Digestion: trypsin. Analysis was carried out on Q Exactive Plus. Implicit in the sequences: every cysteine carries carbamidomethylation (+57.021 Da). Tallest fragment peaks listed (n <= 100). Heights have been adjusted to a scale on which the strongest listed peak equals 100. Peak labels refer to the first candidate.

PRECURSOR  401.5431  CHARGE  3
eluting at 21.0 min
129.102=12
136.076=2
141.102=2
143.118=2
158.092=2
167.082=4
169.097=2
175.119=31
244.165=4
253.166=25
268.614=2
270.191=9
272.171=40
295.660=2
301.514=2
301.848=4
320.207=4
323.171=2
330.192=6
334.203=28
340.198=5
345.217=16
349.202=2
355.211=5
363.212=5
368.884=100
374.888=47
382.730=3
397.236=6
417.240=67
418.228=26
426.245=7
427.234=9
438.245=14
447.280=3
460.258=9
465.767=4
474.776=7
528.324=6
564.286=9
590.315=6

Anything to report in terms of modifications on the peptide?
Yes, list phosphorylation on S8.

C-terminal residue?
Arginine, R.

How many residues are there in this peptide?
The peptide is 10 residues long.

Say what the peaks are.
- y1-NH3, 158.092
- y1, 175.119
- b2-NH3, 253.166
- y4(2+), 268.614
- b2, 270.191
- y2, 272.171
- b6(2+), 334.203
- precursor-H3PO4(3+), 368.884
- b7(2+), 382.730
- b8-H3PO4(2+), 417.240
- y8-H3PO4(2+), 418.228
- y4-H3PO4, 438.245
- b9-H3PO4(2+), 465.767

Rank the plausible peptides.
{"LRPSGRPS[+79.9663]PR": "99%"}

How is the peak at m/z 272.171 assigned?
m/z 272.171: y2, the last 2 residues (PR), charge 1+.

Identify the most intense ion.
For m/z 368.884, the assignment is precursor-H3PO4(3+): the whole peptide after loss of phosphoric acid.

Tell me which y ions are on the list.
y1, y2 and y4.

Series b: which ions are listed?
b2, b6 and b7.